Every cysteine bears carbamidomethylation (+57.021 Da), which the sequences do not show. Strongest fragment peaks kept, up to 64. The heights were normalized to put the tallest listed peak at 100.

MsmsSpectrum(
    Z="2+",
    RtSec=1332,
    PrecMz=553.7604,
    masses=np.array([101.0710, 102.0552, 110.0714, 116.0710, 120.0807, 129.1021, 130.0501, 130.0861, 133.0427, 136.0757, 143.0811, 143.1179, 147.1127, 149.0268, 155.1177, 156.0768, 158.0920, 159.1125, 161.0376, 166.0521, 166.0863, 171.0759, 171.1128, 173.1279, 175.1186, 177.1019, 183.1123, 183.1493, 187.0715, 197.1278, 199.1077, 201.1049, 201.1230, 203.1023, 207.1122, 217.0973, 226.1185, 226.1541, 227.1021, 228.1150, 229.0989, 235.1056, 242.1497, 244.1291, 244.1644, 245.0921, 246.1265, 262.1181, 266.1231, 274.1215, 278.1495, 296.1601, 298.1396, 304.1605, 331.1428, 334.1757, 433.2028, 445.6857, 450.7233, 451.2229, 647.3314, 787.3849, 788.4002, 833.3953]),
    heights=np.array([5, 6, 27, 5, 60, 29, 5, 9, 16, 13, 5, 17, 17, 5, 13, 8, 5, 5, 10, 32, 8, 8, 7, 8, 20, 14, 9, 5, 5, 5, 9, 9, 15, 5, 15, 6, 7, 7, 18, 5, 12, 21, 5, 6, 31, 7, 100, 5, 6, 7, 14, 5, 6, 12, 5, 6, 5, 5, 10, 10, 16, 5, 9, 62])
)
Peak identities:
175.1186	y1 +R
304.1605	y2 +E
433.2028	y3 +E
647.3314	y5 +TL
833.3953	y7 +GE
274.1215	b2 +CI
331.1428	b3 +G
158.0920	y1-NH3
133.0427	a1
246.1265	a2
102.0552	imm E
Sequences that fit:
1) CIGETLEER (confidence 99%)
Mods: only the fixed ones; Molecular formula: C44H75N13O18S; Theoretical neutral mass: 1105.5074 Da; Mass error: -1.0 ppm; Share of listed intensity explained: 30%; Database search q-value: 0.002; Source protein: Triosephosphate isomerase (DASC09_015520, A0AAV5QHG6); Peptide ends: one end was not made by the enzyme; Residues whose order the peaks leave open: C1-I2, T5-L6

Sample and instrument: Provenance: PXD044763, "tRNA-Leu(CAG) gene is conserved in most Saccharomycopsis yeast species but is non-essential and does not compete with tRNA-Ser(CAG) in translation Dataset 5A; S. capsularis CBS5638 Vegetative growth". Sample from Saccharomycopsis capsularis. Cells scraped from YPD agar; Preomics iST lysis, LysC/trypsin digestion, with or without iST column fractionation; C18 nanoLC (60 or 180 min gradient) on Q Exactive, data-dependent top-12 HCD. Sample conditions: strain: CBS5638; material: cells; time: 3 days (vegetative growth); medium: YPD agar. The digesting enzyme was trypsin. The spectra come from Q Exactive, and fragmentation was by HCD.